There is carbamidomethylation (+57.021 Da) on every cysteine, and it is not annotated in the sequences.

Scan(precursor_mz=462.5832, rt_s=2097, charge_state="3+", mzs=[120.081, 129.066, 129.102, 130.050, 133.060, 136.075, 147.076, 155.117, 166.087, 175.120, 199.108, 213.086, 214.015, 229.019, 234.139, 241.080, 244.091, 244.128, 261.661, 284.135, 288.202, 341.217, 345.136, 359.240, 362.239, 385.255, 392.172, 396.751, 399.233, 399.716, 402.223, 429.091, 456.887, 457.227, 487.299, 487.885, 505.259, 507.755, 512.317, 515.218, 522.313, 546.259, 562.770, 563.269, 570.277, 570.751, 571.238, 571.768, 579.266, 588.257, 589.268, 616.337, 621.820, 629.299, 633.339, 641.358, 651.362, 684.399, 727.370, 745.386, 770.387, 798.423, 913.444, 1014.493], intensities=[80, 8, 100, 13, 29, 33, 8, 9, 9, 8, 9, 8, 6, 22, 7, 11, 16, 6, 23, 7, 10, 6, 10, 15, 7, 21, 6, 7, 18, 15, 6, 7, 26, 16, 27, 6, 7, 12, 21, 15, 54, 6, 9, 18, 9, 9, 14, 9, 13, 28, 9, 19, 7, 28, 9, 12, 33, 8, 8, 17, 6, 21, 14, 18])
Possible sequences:
1) KQAALEEEQARL - confident
Precursor mass error: -2.4 ppm; Intensity explained: 22%; Source protein: Phosphatidylinositol-binding clathrin assembly protein (PICALM, Q13492); Location: 324-335; Observed mass: 1384.728 Da; Order taken from the database: K1-A4, R11-L12
Identified fragments: 120.081: b2-H2O 2+, 487.299: y4, 512.317: b5, 616.337: y5, 399.233: b4, 745.386: y6, 359.240: y3, 641.358: b6, 288.202: y2, 727.370: y6-H2O
Likely interfering peptide: KDQTDFEHRIP, charge 3, m/z 462.56; its peaks: 244.128: b2, 385.255: y3, 522.313: y4, 588.257: b5, 798.423: y6, 913.444: y7, 1014.493: y8

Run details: Sample: Homo sapiens. The sample: material: frontal cortex; clinical group: Alzheimer's disease. Peptides were produced with Lys-N as the protease. The instrument was Orbitrap Eclipse, and the fragmentation method was HCD.